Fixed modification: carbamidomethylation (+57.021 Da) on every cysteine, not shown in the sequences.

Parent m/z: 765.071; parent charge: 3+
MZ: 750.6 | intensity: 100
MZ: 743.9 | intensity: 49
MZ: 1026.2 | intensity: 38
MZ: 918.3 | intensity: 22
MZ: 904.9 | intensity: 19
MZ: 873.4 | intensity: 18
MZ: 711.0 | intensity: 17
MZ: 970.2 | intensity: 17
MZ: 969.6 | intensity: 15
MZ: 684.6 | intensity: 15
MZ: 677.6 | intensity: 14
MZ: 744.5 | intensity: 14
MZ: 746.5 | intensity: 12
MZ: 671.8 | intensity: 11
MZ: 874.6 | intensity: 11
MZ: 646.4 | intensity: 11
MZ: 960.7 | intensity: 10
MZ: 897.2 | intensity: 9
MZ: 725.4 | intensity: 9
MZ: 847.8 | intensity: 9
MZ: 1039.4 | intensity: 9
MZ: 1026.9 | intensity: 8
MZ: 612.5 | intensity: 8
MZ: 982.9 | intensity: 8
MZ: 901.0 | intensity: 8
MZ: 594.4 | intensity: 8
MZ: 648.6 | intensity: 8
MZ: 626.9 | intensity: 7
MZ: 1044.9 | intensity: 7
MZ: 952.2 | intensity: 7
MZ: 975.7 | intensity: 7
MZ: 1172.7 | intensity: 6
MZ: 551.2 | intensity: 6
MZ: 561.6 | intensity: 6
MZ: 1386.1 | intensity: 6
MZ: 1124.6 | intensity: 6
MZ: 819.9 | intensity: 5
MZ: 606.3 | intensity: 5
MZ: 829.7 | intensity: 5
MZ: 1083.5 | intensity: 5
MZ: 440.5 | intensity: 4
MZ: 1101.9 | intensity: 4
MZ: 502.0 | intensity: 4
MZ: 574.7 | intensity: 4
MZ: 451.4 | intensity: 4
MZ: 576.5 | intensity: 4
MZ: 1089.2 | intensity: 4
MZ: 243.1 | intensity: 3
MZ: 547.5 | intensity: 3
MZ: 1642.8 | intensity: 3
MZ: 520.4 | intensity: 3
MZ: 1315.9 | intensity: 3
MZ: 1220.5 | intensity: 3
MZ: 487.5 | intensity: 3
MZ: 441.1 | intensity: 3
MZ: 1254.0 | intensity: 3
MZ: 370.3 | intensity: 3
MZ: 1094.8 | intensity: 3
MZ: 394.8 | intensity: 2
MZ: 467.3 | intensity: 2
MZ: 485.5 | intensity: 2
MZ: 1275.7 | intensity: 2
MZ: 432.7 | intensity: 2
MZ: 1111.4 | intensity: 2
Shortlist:
1. (+26.02)-TDLEM(+15.99)QIEGLKEELAYLKK - very likely
Mods: an acetaldehyde adduct on the N-terminus and oxidation on M5; Calculated monoisotopic mass: 2292.1923 Da; Cleavages seen: 9 of 18; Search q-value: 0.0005; Protein: Keratin, type I cytoskeletal 19 (KRT19, P08727); Location: 198-216; Protein's organism: Homo sapiens; Measured neutral mass: 2292.191 Da; Residues the ladder does not order: M5-I7, G9-L10, K11-E12, E13-A15, Y16-K19
Assigned peaks: 551.2 y4; 432.7 y7++ +ELA; 561.6 y9++ +KE; 646.4 y11++ +GL; 711.0 y12++ +E; 904.9 y15++ +M(+15.99)QI; 969.6 y16++ +E; 1026.2 y17++ +L; 684.6 y17+++; 1083.5 y18++ +D; 243.1 b2 +(+26.02)-TD; 873.4 b7; 1172.7 b10 +EGL; 370.3 y3-H2O; 960.7 y16-H2O++; 467.3 b4-H2O

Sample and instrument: This sample is of Homo sapiens origin. Recorded for this sample: strain: MCF-7; material: cells; extract: immunoprecipitate, in-gel trypsin digest. Protease used: trypsin. The fragment scans are low resolution (about ±0.5 m/z).